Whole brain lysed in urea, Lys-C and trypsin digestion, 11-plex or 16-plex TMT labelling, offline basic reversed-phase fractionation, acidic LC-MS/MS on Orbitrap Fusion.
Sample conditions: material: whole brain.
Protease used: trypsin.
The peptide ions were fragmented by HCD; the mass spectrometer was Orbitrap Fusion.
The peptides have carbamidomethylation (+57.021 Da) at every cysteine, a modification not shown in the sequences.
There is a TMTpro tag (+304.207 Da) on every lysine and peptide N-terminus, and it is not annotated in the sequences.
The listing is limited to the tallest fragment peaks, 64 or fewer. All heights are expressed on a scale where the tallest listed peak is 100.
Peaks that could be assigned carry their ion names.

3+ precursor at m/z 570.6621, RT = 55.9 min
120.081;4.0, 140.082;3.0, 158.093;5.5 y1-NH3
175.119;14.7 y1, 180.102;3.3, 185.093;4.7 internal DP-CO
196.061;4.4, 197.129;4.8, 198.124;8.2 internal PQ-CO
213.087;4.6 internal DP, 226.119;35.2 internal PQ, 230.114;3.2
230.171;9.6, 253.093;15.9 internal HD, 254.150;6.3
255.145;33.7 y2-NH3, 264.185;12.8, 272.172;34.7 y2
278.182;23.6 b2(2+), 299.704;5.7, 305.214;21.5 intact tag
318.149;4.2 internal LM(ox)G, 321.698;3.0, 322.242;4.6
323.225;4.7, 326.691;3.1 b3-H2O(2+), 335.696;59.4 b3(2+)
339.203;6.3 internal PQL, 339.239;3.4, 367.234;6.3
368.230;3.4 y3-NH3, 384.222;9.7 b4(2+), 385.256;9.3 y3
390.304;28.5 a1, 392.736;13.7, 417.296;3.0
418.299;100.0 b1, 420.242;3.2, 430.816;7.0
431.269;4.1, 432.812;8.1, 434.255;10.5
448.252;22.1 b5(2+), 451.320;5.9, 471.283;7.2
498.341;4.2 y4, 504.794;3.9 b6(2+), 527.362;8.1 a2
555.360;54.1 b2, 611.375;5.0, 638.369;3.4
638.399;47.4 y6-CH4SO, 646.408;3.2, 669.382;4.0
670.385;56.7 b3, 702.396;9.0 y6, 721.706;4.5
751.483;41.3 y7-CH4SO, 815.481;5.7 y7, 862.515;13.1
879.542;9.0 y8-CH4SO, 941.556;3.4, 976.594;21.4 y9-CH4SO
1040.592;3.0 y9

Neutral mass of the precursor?
First m/z − 1.00728, then × 3: 1708.964 Da.

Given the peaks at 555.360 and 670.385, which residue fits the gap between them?
The residue mass of aspartate (D) is 115.027, which matches the gap of 115.025.

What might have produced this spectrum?
LHDPQLM(ox)GIIPR (0.99)

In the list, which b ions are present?
b1, b2, b3, b4, b5 and b6.

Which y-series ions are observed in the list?
y1, y2, y3, y4, y6, y7 and y9.